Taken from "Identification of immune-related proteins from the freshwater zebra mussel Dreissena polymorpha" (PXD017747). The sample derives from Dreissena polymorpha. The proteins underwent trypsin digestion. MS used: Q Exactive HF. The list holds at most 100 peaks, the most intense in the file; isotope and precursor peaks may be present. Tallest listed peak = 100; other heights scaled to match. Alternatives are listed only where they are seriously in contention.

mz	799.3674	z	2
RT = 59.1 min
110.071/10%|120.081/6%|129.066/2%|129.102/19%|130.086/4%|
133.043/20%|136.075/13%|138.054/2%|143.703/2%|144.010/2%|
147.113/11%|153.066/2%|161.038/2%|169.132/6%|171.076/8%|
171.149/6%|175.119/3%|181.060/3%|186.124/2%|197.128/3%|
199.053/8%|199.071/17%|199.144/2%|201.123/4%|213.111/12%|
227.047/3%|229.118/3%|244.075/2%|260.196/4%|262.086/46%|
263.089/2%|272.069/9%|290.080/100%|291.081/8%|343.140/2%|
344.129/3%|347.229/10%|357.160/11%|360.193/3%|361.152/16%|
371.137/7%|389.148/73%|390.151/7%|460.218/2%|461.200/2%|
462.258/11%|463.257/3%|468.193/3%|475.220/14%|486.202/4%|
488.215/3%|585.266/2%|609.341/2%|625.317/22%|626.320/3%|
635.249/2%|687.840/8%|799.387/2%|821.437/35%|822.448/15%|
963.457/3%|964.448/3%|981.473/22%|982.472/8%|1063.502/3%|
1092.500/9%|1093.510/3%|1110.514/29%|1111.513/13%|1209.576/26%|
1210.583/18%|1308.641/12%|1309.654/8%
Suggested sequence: C(+57.02)EVVEC(+57.02)PVYDSLK
Certainty: 99%
Other possibilities: n/a
Modified residues: carbamidomethylation on C1 and carbamidomethylation on C6; Formula: C68H108N16O24S2; Intensity explained: 85%; Source protein: Sushi, von Willebrand factor type A, EGF and pentraxin domain-containing protein 1 (DPMN_082738, A0A9D3Y9T2); Protein's organism: Dreissena polymorpha; Order not fixed by the main ion series: C1-E2, P7-V8
Explained peaks:
m/z 147.11: y1 +K
m/z 260.20: y2 +L
m/z 347.23: y3 +S
m/z 462.26: y4 +D
m/z 625.32: y5 +Y
m/z 821.44: y7 +PV
m/z 981.47: y8 +C(+57.02)
m/z 1110.51: y9 +E
m/z 1209.58: y10 +V
m/z 1308.64: y11 +V
m/z 290.08: b2 +C(+57.02)E
m/z 389.15: b3 +V
m/z 488.22: b4 +V
m/z 129.10: y1-H2O
m/z 130.09: y1-NH3
m/z 963.46: y8-H2O
m/z 964.45: y8-NH3
m/z 1092.50: y9-H2O
m/z 272.07: b2-H2O
m/z 371.14: b3-H2O
m/z 133.04: a1
m/z 262.09: a2
m/z 361.15: a3
m/z 460.22: a4
m/z 169.13: int PV-CO
m/z 171.15: int VV-CO
m/z 197.13: int PV
m/z 199.14: int VV
m/z 201.12: int SL
m/z 229.12: int EV
m/z 357.16: int C(+57.02)PV
m/z 360.19: int PVY
m/z 475.22: int PVYD
m/z 486.20: int VEC(+57.02)P
m/z 136.08: imm(Y)
m/z 263.09: a2 iso1
m/z 291.08: b2 iso1
m/z 390.15: b3 iso1
m/z 463.26: y4 iso1
m/z 626.32: y5 iso1
m/z 822.45: y7 iso1
m/z 982.47: y8 iso1
m/z 1093.51: y9-H2O iso1
m/z 1111.51: y9 iso1
m/z 1210.58: y10 iso1
m/z 1309.65: y11 iso1